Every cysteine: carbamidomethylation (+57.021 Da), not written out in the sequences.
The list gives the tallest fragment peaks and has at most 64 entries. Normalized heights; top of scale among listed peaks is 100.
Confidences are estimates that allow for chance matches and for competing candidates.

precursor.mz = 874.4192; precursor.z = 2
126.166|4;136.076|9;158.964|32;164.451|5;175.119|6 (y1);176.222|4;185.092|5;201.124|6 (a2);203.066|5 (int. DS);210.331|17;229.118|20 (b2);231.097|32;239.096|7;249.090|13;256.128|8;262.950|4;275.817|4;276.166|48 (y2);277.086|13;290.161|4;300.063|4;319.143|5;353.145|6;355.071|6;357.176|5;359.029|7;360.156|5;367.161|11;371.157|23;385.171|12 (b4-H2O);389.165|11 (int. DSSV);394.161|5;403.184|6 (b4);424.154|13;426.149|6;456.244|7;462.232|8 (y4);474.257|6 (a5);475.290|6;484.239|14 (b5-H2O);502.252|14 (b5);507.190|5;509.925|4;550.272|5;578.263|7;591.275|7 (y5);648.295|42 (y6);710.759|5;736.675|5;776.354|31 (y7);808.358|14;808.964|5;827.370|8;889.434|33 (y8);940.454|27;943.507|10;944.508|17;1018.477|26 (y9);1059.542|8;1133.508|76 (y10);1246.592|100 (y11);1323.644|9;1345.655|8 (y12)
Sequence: IDSSVIDELQGEADTR (prob. 0.99)
Modifications: none; Formula: C71H118N20O31; Matched intensity: 55%; Bonds covered: 12 of 15; Observed mass: 1746.824 Da; Stretches of unproven order: I1-D2, A13-D14

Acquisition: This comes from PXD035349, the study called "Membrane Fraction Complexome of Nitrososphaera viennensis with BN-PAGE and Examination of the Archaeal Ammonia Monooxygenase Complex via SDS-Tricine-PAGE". The sample analysed here came from Nitrososphaera viennensis EN76. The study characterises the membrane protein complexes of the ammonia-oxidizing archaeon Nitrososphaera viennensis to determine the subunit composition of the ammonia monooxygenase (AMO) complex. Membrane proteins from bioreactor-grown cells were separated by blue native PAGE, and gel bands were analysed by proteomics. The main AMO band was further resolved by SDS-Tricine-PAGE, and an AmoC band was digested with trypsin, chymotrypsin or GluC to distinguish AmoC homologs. Sample conditions: strain: EN76; material: membrane fraction; medium: freshwater medium with ammonium chloride and pyruvate; setting: continuous bioreactor culture; extract: n-dodecyl-beta-D-maltoside solubilised membrane proteins, gel bands. Digested with trypsin. Mass spectrometer: Q Exactive HF. Peaks come from MaxQuant's processed lists, in which most multiply charged fragments are given as 1+.